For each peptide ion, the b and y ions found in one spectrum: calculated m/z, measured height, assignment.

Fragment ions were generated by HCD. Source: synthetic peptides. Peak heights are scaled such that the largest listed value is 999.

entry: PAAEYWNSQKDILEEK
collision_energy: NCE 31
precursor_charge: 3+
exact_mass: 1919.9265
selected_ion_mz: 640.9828
m_z: [147.11, 169.10, 240.13, 276.16, 369.18, 405.20, 437.75, 501.78, 518.28, 532.24, 545.29, 602.31, 631.37, 645.79, 695.35, 702.33, 718.32, 746.39, 776.89, 823.40, 841.41, 874.49, 876.93, 912.44, 919.39, 1002.55, 1047.45, 1089.58, 1203.62, 1290.57, 1389.70, 1552.76]
i: [440, 999, 619, 709, 400, 270, 60, 10, 320, 280, 120, 180, 240, 290, 310, 50, 140, 300, 420, 20, 230, 240, 809, 689, 30, 70, 20, 160, 200, 30, 70, 20]
annotation: ["y1", "b2", "b3", "y2", "b4", "y3", "y7++", "y8++", "y4", "b5", "y9++", "y10++", "y5", "b11++", "y11++", "b12++", "b6", "y6", "y12++", "b14++", "y13++", "y7", "y14++", "y15++", "b8", "y8", "b9", "y9", "y10", "b11", "y11", "y12"]

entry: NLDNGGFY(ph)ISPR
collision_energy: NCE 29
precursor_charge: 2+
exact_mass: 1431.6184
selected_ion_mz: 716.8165
m_z: [175.12, 228.13, 272.17, 343.16, 359.20, 431.70, 457.20, 460.21, 472.29, 488.72, 514.23, 545.74, 715.32, 862.39, 919.41, 976.43, 1090.47, 1205.50]
i: [90, 879, 270, 300, 599, 70, 70, 60, 380, 60, 50, 60, 629, 410, 729, 999, 569, 979]
annotation: ["y1", "b2", "y2", "b3", "y3", "y6++", "b4", "y7++", "y4", "y8++", "b5", "y9++", "y5", "y6", "y7", "y8", "y9", "y10"]

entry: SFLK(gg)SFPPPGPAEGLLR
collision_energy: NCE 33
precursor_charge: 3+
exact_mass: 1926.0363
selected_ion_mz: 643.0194
m_z: [175.12, 235.11, 288.20, 348.19, 378.22, 455.26, 458.31, 461.25, 503.79, 509.77, 552.31, 587.35, 590.33, 625.85, 658.39, 669.36, 677.36, 755.44, 812.46, 824.43, 909.52, 921.48, 1006.57, 1103.62, 1250.69, 1337.72]
i: [60, 230, 10, 50, 130, 180, 110, 40, 659, 10, 490, 90, 140, 10, 90, 30, 20, 250, 330, 180, 999, 60, 470, 120, 10, 30]
annotation: ["y1", "b2", "y2", "b3", "y7++", "y9++", "y4", "b7++", "y10++", "b8++", "y11++", "y5", "b4", "y12++", "y6", "y13++", "b5", "y7", "y8", "b6", "y9", "b7", "y10", "y11", "y12", "y13"]

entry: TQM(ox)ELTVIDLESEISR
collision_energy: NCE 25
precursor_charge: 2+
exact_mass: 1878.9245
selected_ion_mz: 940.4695
m_z: [175.12, 230.11, 262.15, 375.24, 377.15, 504.28, 506.19, 591.31, 619.28, 720.35, 819.39, 825.92, 833.44, 889.95, 932.48, 948.46, 1047.50, 1061.55, 1160.62, 1261.66, 1289.63, 1374.75, 1503.79, 1650.83]
i: [42, 225, 98, 98, 84, 56, 239, 225, 239, 295, 169, 211, 197, 14, 113, 661, 42, 999, 577, 872, 28, 253, 225, 239]
annotation: ["y1", "b2", "y2", "y3", "b3", "y4", "b4", "y5", "b5", "y6", "b7", "y14++", "y7", "y15++", "b8", "y8", "b9", "y9", "y10", "y11", "b11", "y12", "y13", "y14"]

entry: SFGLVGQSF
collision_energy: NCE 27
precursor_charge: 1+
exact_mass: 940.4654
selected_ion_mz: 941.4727
m_z: [166.09, 235.11, 253.12, 292.13, 381.18, 405.21, 438.20, 504.28, 537.27, 561.30, 650.35, 689.36, 707.37, 776.39]
i: [70, 120, 150, 629, 130, 999, 90, 529, 320, 110, 60, 210, 110, 140]
annotation: ["y1", "b2", "y2", "b3", "y3", "b4", "y4", "b5", "y5", "b6", "y6", "b7", "y7", "b8"]

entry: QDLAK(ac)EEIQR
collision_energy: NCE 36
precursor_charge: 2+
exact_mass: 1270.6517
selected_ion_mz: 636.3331
m_z: [175.12, 244.09, 303.18, 357.18, 416.26, 422.73, 428.21, 545.30, 598.32, 674.35, 844.45, 915.49, 1028.57, 1143.60]
i: [360, 400, 210, 230, 320, 100, 90, 460, 10, 999, 899, 889, 430, 140]
annotation: ["y1", "b2", "y2", "b3", "y3", "y6++", "b4", "y4", "b5", "y5", "y6", "y7", "y8", "y9"]

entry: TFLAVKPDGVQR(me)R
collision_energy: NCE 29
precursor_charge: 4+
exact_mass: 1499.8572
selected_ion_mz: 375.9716
m_z: [175.12, 249.12, 281.16, 315.20, 323.86, 356.88, 362.21, 372.71, 380.56, 418.25, 421.24, 467.28, 473.29, 485.28, 534.82, 570.34, 626.88, 629.38, 841.46]
i: [70, 150, 30, 609, 100, 40, 30, 60, 220, 230, 999, 20, 40, 500, 470, 569, 30, 70, 20]
annotation: ["y1", "b2", "y7+++", "y5++", "y8+++", "y9+++", "b3", "y6++", "y10+++", "y11+++", "y7++", "y12+++", "y3", "y8++", "y9++", "y10++", "y11++", "y5", "y7"]

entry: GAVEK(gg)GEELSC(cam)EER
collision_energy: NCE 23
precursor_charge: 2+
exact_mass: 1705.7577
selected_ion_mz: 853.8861
m_z: [175.12, 228.13, 304.16, 357.18, 433.20, 593.23, 599.31, 656.34, 675.80, 680.27, 740.32, 785.38, 789.86, 793.35, 825.38, 914.42, 922.39, 1027.51, 1051.44, 1108.46, 1114.54, 1274.57, 1350.60, 1403.61, 1479.64, 1532.65]
i: [80, 80, 70, 90, 70, 150, 509, 80, 410, 450, 539, 170, 490, 240, 160, 150, 270, 270, 140, 999, 100, 30, 190, 50, 70, 40]
annotation: ["y1", "b3", "y2", "b4", "y3", "y4", "b5", "b6", "y10++", "y5", "y11++", "b7", "y12++", "y6", "y13++", "b8", "y7", "b9", "y8", "y9", "b10", "b11", "y10", "b12", "y11", "b13"]

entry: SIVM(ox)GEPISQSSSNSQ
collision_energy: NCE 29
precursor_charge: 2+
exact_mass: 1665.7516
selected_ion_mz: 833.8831
m_z: [147.08, 234.11, 300.19, 348.15, 435.18, 522.22, 609.25, 633.29, 737.31, 843.43, 1058.52, 1145.55, 1232.58, 1433.66, 1520.69]
i: [619, 999, 40, 300, 230, 250, 509, 60, 639, 40, 240, 90, 50, 50, 50]
annotation: ["y1", "y2", "b3", "y3", "y4", "y5", "y6", "b6", "y7", "b8", "b10", "b11", "b12", "b14", "b15"]

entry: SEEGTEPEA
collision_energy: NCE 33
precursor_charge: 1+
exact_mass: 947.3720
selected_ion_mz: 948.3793
m_z: [217.08, 219.10, 316.15, 346.12, 403.15, 445.19, 504.19, 633.24]
i: [170, 90, 999, 100, 40, 40, 60, 60]
annotation: ["b2", "y2", "y3", "b3", "b4", "y4", "b5", "b6"]

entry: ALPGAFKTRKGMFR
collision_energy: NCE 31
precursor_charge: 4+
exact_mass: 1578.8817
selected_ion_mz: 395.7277
m_z: [175.12, 185.13, 322.19, 390.89, 414.57, 433.58, 448.25, 465.93, 471.78, 510.25, 512.30, 535.83, 585.83, 621.35, 638.34, 649.86]
i: [160, 110, 10, 30, 50, 200, 120, 919, 20, 20, 140, 30, 180, 220, 20, 999]
annotation: ["y1", "b2", "y2", "y9+++", "y10+++", "y11+++", "y7++", "y12+++", "b9++", "y4", "y8++", "b10++", "y9++", "y10++", "y5", "y11++"]